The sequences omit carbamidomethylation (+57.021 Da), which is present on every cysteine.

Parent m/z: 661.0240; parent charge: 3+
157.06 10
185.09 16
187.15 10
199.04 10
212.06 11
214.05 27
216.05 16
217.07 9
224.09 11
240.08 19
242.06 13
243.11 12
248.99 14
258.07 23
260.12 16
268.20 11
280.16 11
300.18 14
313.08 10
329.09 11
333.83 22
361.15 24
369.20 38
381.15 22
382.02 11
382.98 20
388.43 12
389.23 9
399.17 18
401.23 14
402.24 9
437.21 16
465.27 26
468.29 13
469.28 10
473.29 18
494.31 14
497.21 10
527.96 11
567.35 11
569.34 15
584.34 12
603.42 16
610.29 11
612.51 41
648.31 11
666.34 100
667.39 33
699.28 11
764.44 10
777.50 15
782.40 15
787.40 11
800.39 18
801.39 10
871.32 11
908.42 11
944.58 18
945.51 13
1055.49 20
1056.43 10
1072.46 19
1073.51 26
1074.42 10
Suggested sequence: K(+8)SQIFSTASDNQPTVTIK(+8), probability 99%
Molecular formula: C73[13C]12H141N19[15N]4O30
Theoretical neutral mass: 1980.0499 Da
Mass error: +0.2 ppm
Intensity explained: 42%
Bond coverage: 11 of 17
Order taken from the database: K1-S2, Q3-I4, A8-D10, N11-Q12, I17-K18
Explained peaks:
- y(2), 268.20
- y(3), 369.20
- y(4), 468.29
- y(5), 569.34
- y(6), 666.34
- y(6)²⁺, 333.83
- y(8), 908.42
- b(2), 224.09
- b(4), 465.27
- b(5), 612.51
- b(6), 699.28
- b(7), 800.39
- b(10), 1073.51
- b(7)-H2O, 782.40
- b(10)-H2O, 1055.49
- a(5), 584.34
- y(6) iso1, 667.39
- b(7) iso1, 801.39
- b(10)-H2O iso1, 1056.43
- b(10) iso1, 1074.42

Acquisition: The specimen is from Homo sapiens. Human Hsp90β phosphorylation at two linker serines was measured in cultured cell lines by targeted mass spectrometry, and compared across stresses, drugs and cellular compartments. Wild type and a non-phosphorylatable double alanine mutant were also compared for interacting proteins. Note that the instrument was Orbitrap Fusion. Expect fragment mass errors of up to 0.5 m/z.